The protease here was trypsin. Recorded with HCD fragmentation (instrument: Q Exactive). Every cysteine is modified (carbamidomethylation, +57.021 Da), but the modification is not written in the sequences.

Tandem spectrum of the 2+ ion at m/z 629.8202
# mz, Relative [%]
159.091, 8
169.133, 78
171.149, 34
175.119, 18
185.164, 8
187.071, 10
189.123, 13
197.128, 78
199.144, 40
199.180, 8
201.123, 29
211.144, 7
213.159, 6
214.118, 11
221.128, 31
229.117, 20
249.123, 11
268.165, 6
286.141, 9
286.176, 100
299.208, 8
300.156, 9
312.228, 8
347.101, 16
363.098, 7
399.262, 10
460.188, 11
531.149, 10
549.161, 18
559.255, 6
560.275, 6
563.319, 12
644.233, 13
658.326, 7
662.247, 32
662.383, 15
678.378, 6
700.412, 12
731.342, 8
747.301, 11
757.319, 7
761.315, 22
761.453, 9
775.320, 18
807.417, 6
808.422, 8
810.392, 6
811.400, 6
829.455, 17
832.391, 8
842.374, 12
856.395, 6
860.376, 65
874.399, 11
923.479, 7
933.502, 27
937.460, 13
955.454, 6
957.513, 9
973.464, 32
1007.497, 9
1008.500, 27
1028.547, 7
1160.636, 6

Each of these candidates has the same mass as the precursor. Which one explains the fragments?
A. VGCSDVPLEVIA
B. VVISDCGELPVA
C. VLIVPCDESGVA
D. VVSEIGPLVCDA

(B)
Counting the matched b and y ions gives 0 for A, 8 for B, 2 for C and 4 for D.

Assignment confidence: almost certain, 99%
Peak identities: y3 (286.176), b8 (860.376), b2 (199.144), a2 (171.149), b9 (973.464), int(CGE) (347.101), y2 (189.123), b8-H2O (842.374), int(CGEL) (460.188), b4 (399.262), int(GEL) (300.156), b7 (731.342), b3 (312.228), a8 (832.391), int(SDC) (363.098), b9-H2O (955.454), y3-H2O (268.165)